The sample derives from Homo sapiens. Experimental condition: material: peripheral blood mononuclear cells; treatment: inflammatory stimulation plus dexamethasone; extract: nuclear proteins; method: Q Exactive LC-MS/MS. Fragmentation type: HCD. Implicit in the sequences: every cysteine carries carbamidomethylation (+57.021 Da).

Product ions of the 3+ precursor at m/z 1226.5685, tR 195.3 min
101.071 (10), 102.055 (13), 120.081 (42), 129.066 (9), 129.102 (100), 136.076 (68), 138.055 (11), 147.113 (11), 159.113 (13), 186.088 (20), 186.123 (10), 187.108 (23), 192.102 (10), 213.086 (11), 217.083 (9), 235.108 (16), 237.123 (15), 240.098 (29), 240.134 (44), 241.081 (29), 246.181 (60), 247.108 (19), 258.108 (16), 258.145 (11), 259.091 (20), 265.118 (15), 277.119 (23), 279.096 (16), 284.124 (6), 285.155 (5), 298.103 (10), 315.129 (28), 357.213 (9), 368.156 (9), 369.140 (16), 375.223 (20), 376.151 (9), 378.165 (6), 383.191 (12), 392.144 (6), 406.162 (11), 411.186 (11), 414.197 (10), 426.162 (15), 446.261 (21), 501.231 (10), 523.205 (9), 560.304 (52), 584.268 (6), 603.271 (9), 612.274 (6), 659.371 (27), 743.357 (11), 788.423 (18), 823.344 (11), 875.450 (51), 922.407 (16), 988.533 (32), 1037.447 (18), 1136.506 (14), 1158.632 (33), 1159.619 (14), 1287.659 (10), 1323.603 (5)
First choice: YTEEGKDVDVSVYDFEEEQQEGLLSEVNAEKV
Confidence: 0.99
PTMs: none | Error: +1.2 ppm | Intensity explained: 76% | Protein: Transcriptional repressor CTCF (CTCF, P49711) | Residues: 214-245 | Taxon: Homo sapiens | Neutral mass: 3676.684 Da | Order taken from the database: Y1-T2, G5-D7, V12-Q20, G22-L23, K31-V32
Marked peaks:
136.076	imm(Y)
246.181	y2
560.304	y5
875.450	y8
240.134	int(EK-H2O)
120.081	imm(F)
1158.632	y11
988.533	y9
240.098	int(EQ-H2O)
241.081	int(EE-H2O)
315.129	int(QEG)
659.371	y6
187.108	int(VS)
277.119	int(FE)
446.261	y4
186.088	int(NA)
375.223	y3
259.091	int(EE)
247.108	b2-H2O
1037.447	b9
788.423	y7
279.096	int(YD)
922.407	b8
258.108	int(EQ)
265.118	b2
237.123	a2
1136.506	b10
102.055	imm(E)
159.113	int(VS-CO)
258.145	int(EK)
823.344	b7
406.162	int(FEE)
414.197	int(EVNA)
1287.659	y12
101.071	imm(Q)
186.123	int(GK)
376.151	b3-H2O
357.213	y3-H2O
523.205	b4
603.271	b11-H2O 2+
217.083	int(SE)
392.144	int(DFE)
378.165	int(VYD)
612.274	b11 2+
285.155	int(VNA)